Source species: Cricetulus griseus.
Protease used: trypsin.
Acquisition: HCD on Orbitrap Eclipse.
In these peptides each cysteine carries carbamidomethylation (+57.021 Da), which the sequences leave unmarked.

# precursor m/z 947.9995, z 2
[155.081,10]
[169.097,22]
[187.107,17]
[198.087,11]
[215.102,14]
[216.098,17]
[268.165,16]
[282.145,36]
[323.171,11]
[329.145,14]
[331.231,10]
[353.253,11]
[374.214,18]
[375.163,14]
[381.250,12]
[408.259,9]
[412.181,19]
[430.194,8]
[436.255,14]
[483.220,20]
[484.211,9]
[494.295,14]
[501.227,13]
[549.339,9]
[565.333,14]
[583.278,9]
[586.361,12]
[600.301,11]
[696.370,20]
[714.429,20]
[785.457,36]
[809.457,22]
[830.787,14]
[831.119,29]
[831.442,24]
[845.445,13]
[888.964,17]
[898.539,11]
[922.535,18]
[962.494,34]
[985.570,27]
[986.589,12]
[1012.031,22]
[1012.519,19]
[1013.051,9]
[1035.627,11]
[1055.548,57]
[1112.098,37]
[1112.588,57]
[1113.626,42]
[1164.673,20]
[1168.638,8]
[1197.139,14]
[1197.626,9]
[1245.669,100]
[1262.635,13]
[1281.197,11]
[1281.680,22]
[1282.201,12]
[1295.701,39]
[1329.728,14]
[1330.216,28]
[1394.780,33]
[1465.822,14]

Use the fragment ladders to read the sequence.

The neutral mass is 1893.984 Da for the 2+ precursor at m/z 947.9995.

Reading the y ions from the C-terminus, with water plus a proton (19.018) as the start:
y? 331.231: +312.213 = possibly R + R
y? 494.295: +163.064 = Y
y? 565.333: +71.038 = A
y? 696.370: +131.037 = M
y? 809.457: +113.087 = L/I
y? 922.535: +113.078 = L/I
y? 1035.627: +113.092 = L/I
y? 1164.673: +129.046 = E
y? 1295.701: +131.028 = M
y? 1394.780: +99.079 = V
y? 1465.822: +71.042 = A
Going from the last y ion to the whole peptide (MH+): 429.17 = an unassigned stretch

Starting from a proton (1.007), the b series reads from the N-terminus:
b2 215.102: +214.095 = a mass that would fit D + V
b3 329.145: +114.043 = N
b4 430.194: +101.049 = T
b5 501.227: +71.033 = A
b6 600.301: +99.074 = V

Partial sequence: <214.095>NTAVMELLLMAY<312.213>. Any L could be I.

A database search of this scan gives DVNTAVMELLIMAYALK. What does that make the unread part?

- DV: calculated 214.095, observed 214.095
- ALK: calculated 312.216, observed 312.213
The peptide's calculated mass is 1893.994 Da.

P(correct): 0.99
Peak labels: 331.231 (y3+ +ALK), 494.295 (y4+ +Y), 565.333 (y5+ +A), 696.370 (y6+ +M), 809.457 (y7+ +I), 922.535 (y8+ +L), 1035.627 (y9+ +L), 1164.673 (y10+ +E), 1295.701 (y11+ +M), 1394.780 (y12+ +V), 1465.822 (y13+ +A), 215.102 (b2+ +DV), 329.145 (b3+ +N), 430.194 (b4+ +T), 501.227 (b5+ +A), 600.301 (b6+ +V), 412.181 (b4-H2O+), 483.220 (b5-H2O+), 484.211 (b5-NH3+), 583.278 (b6-NH3+), 187.107 (a2+)